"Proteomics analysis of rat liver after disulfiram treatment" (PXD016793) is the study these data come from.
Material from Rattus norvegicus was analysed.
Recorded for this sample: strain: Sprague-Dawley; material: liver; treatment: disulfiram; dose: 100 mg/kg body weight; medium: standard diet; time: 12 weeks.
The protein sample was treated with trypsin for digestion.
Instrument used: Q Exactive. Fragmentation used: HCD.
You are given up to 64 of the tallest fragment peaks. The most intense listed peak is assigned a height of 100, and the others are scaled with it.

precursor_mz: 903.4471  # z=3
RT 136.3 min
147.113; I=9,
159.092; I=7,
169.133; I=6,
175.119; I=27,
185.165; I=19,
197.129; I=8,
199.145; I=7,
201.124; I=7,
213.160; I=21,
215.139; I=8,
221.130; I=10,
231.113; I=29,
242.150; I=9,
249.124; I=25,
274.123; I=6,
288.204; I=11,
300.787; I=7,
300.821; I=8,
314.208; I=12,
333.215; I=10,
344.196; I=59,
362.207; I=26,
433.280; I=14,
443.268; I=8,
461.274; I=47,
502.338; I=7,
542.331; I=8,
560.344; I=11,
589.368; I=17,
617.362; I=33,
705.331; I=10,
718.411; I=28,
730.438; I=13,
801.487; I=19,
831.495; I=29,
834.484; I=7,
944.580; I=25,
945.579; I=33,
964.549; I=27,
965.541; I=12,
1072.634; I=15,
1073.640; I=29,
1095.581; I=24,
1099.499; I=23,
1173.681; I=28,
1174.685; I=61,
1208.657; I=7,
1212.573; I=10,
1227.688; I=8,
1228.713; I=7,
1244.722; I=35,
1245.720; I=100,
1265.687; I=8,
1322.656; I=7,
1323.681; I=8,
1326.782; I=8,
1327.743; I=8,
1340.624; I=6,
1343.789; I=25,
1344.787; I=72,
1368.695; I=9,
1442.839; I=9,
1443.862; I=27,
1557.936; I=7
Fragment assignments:
m/z 147.113: y1 +K
m/z 333.215: y3 +SV
m/z 461.274: y5 +GA
m/z 560.344: y6 +V
m/z 617.362: y7 +G
m/z 730.438: y8 +L
m/z 801.487: y9 +A
m/z 964.549: y10 +Y
m/z 1095.581: y11 +M
m/z 1208.657: y12 +I
m/z 1368.695: y13 +C(+57.02)
m/z 1099.499: b10
m/z 1212.573: b11 +L
m/z 1340.624: b12 +Q
m/z 443.268: y5-H2O
m/z 542.331: y6-H2O
m/z 242.150: internal ALG
Likeliest peptide: LPSFSSSYTELQC(+57.02)IMYALGVGASVK
Posterior probability: 0.99
Monoisotopic mass: 2707.3237 Da | Mass error: -1.6 ppm | Bonds covered: 13 of 24 | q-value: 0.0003 | Protein: Peroxisomal multifunctional enzyme type 2 (Hsd17b4, P97852) | Taxon: Rattus norvegicus | Residues the ladder does not order: L1-E10, G21-A22, S23-V24